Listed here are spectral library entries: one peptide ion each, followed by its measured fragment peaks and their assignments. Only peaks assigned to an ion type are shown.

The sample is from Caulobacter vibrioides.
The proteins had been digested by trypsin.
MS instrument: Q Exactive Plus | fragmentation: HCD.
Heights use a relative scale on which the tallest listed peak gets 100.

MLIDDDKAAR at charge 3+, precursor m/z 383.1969
84.08 : 23 [immonium K-NH3] | 86.10 : 100 [immonium L/I] | 104.05 : 79 [immonium M] | 175.12 : 10 [y1] | 217.14 : 33 [a2] |
317.19 : 8 [y3] | 338.18 : 9 [y6^2] | 395.69 : 9 [y7^2] | 452.23 : 8 [y8^2] | 790.37 : 32 [y7]
ID confidence: 99%